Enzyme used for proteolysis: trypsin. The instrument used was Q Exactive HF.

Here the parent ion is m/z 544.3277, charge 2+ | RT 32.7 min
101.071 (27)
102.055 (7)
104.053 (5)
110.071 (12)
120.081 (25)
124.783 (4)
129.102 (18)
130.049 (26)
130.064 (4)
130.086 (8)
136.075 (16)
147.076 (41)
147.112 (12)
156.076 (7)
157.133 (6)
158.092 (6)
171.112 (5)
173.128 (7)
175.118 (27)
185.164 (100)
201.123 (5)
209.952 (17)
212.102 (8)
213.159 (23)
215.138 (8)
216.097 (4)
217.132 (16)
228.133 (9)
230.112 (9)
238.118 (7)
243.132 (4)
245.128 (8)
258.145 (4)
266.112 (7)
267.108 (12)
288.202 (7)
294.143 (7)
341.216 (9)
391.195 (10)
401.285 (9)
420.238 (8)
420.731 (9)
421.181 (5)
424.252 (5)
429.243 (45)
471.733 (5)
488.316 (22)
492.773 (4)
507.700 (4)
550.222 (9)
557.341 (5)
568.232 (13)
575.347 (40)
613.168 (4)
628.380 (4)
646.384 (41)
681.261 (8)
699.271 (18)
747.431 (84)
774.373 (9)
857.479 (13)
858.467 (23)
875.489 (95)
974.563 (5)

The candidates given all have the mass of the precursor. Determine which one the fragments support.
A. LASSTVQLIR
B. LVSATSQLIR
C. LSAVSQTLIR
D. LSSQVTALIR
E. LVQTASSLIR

E fits best. b and y ions matched in the spectrum: 4 for A, 6 for B, 5 for C, 5 for D and 11 for E.

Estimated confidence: 99%
Ion assignments:
imm. Q: 101.071
y1-NH3: 158.092
SL-CO internal: 173.128
y1: 175.118
a2: 185.164
SL internal: 201.123
QT-H2O internal: 212.102
b2: 213.159
VQ internal: 228.133
QT internal: 230.112
y2: 288.202
b3: 341.216
y3: 401.285
b4-H2O: 424.252
y8-H2O^2+: 429.243
y4: 488.316
y5-H2O: 557.341
y5: 575.347
y6: 646.384
y7: 747.431
y8-H2O: 857.479
y8-NH3: 858.467
y8: 875.489
y9: 974.563